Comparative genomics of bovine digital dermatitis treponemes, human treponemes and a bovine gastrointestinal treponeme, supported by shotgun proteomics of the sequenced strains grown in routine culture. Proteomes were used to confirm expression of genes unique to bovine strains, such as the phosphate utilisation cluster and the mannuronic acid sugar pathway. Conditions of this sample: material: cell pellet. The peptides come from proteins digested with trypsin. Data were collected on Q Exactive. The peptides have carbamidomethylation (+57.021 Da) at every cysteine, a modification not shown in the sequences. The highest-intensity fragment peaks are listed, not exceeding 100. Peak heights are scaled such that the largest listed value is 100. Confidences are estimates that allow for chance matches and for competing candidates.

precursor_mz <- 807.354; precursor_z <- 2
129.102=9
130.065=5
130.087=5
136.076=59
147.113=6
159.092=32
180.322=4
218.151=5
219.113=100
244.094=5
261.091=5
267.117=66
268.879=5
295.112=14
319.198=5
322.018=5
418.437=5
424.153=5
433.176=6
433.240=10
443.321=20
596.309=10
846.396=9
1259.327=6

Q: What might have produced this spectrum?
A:
1. YMEWSASYYNTAK (confidence 99%)

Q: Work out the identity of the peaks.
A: 129.102 = y1-H2O | 130.087 = y1-NH3 | 136.076 = Y immonium | 147.113 = y1 | 159.092 = W immonium | 218.151 = y2 | 261.091 = int. ME | 267.117 = a2 | 295.112 = b2 | 319.198 = y3 | 424.153 = b3 | 433.240 = y4 | 596.309 = y5 | 846.396 = y7

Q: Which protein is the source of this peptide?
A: 2',3'-cyclic-nucleotide 2'-phosphodiesterase/3'-nucleotidase (HMPREF9195_00555, A0AA87TFS9, Treponema medium), residues 463 to 475.

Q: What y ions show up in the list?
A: y1, y2, y3, y4, y5 and y7.

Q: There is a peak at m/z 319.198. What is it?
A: That's y3 at m/z 319.198, in other words the last 3 residues (TAK), charge 1+.

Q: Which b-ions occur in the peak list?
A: b2 and b3.